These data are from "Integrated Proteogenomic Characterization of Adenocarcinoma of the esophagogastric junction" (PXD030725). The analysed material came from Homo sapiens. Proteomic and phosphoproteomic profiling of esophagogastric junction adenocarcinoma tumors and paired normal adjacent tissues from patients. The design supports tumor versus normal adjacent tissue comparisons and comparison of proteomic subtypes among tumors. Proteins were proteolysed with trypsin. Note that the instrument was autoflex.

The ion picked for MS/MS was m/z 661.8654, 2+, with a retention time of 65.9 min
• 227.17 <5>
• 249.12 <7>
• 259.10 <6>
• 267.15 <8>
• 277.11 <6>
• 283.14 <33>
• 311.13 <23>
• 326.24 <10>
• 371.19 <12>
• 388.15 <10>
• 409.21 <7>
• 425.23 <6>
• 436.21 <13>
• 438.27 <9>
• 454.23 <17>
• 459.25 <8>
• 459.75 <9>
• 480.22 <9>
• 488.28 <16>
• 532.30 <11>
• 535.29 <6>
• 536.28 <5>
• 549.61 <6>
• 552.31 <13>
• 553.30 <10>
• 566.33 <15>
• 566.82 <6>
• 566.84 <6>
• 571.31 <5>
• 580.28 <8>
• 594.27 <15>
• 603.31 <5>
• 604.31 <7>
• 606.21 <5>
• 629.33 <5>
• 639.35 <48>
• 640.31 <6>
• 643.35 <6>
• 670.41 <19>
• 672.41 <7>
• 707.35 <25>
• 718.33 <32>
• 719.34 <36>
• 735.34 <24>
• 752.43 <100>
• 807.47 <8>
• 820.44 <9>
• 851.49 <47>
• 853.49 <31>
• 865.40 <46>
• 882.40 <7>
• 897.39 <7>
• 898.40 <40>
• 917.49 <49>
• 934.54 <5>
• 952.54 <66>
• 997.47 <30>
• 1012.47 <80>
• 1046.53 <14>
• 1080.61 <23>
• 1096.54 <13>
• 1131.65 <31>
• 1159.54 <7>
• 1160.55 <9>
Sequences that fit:
1. ELQTVLSTYLR - 99%
Molecular formula: C59H99N15O19 | Share of listed intensity explained: 31% | Bonds covered: 6 of 10 | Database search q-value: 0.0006 | Source protein: Rho guanine nucleotide exchange factor 7 (ARHGEF7, Q14155) | Protein positions: 289-299
Fragment annotation: b(3) (371.19), b(4)-H2O (454.23), y(9)-NH3++ (532.30), y(4)-NH3 (535.29), y(4) (552.31), b(5)-H2O (553.30), b(5) (571.31), y(5) (639.35), y(6) (752.43), y(7) (851.49), y(8)-H2O (934.54), y(8) (952.54), y(9) (1080.61)